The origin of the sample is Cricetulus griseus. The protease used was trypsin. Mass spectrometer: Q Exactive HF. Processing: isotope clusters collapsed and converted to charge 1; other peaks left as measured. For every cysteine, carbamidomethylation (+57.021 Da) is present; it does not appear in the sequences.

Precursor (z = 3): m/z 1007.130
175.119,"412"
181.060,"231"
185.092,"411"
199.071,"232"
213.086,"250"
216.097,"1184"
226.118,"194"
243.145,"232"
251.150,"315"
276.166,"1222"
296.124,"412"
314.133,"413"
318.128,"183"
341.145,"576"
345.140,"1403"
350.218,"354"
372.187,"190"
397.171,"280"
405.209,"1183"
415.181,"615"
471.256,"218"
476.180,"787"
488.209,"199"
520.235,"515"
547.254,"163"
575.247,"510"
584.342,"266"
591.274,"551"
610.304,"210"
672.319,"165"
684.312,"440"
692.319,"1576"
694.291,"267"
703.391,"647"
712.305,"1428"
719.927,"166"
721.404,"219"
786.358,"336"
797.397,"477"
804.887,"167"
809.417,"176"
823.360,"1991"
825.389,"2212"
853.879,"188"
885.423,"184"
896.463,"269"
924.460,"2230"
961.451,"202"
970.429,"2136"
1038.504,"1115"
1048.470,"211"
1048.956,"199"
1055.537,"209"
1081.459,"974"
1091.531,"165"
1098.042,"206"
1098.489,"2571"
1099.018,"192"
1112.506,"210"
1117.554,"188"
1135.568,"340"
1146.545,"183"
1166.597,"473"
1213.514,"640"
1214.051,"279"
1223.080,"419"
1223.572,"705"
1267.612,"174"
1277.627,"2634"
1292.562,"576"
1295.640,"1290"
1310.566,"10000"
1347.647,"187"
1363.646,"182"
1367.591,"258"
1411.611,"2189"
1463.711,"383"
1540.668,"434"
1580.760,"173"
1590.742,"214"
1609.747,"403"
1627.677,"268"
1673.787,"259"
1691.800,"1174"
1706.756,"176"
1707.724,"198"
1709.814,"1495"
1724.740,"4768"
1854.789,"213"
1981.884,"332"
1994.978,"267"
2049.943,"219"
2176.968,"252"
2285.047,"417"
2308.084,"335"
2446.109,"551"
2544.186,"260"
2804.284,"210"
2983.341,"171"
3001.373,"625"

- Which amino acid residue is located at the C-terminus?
  Arginine [R].

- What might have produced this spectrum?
  * SQEMVHLVNKEPSETPDQFMTADETR: secure, 99%

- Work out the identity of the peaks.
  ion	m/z
y1	175.119
int(PS)	185.092
b2-NH3	199.071
int(PD)	213.086
b2	216.097
int(NK)	243.145
int(HL)	251.150
y2	276.166
int(EPS-H2O)	296.124
int(EPS)	314.133
int(SET)	318.128
int(PDQ)	341.145
b3	345.140
int(VHL)	350.218
int(NKE)	372.187
y3	405.209
int(PSET)	415.181
int(VNKE)	471.256
b4	476.180
int(PDQF)	488.209
y4	520.235
a5	547.254
b5	575.247
y5	591.274
a6	684.312
y6	692.319
b6-H2O	694.291
b6	712.305
a7	797.397
b14²⁺	804.887
y7	823.360
b7	825.389
a8	896.463
b8	924.460
b17²⁺	961.451
y8	970.429
b9	1038.504
y18²⁺	1048.470
y9-NH3	1081.459
y9	1098.489
b19²⁺	1099.018
b10	1166.597
y10	1213.514
y21²⁺	1223.080
y21²⁺ M+1	1223.572
b11-H2O	1277.627
y11-H2O	1292.562
b11	1295.640
y11	1310.566
y12	1411.611
y13	1540.668
b14-H2O	1590.742
y14	1627.677
b15-H2O	1691.800
y15-NH3	1707.724
b15	1709.814
y15	1724.740
y17	1981.884
b18	2049.943
y19-H2O	2176.968
y20	2308.084
y22	2544.186
y24	2804.284

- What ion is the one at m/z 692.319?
  m/z 692.319, ion y6, the last 6 residues (TADETR), charge 1+.

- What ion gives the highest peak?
  The signal at m/z 1310.566 corresponds to y11, namely the last 11 residues (PDQFMTADETR), charge 1+.

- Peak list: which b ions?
  b2, b3, b4, b5, b6, b7, b8, b9, b10, b11, b14, b15, b17, b18 and b19.